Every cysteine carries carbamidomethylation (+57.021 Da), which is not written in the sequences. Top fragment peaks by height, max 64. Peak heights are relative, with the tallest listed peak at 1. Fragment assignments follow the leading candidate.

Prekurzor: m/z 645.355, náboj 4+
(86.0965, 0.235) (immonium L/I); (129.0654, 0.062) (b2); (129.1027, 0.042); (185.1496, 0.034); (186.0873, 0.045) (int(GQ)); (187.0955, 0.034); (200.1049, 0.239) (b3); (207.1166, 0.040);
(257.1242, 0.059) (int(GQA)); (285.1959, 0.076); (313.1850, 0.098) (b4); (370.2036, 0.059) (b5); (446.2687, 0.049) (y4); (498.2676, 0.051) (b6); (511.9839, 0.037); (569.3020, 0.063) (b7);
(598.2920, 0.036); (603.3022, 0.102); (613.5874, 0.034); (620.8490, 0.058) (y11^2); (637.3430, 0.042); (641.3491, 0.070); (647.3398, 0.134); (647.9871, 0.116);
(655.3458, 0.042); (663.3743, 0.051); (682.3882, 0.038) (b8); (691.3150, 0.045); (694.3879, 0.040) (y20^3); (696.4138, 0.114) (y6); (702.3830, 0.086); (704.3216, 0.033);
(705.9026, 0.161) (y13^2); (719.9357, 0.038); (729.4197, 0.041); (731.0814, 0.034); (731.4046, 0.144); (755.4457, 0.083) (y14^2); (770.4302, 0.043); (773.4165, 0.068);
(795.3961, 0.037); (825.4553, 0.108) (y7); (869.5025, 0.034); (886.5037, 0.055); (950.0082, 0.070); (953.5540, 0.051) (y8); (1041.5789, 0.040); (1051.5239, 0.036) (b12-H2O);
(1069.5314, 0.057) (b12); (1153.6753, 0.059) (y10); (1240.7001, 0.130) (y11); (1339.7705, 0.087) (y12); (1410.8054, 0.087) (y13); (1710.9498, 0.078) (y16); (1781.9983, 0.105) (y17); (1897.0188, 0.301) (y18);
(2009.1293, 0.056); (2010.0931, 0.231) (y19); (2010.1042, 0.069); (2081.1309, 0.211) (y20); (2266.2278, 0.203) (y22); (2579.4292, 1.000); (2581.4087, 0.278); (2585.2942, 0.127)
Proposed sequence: GAALGQALDASNVAVSSLKEHLGTLR
Assignment confidence: 0.99
Also possible: nothing close
Modifications: none; Molecular formula: C110H188N34O37; Bond coverage: 18 of 25; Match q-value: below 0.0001; From protein: Ribosomal RNA small subunit methyltransferase D (rsmD, A0A5E6SP05); Neutral mass: 2577.391 Da

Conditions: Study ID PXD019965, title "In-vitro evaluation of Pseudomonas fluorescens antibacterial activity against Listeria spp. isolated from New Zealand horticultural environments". Taxonomy: Pseudomonas fluorescens. Experimental condition: material: cells; medium: BHI broth; time: 24 h growth; extract: whole-cell lysate, tryptic digest. Protein digestion was performed with trypsin. Spectra were acquired on TripleTOF 6600.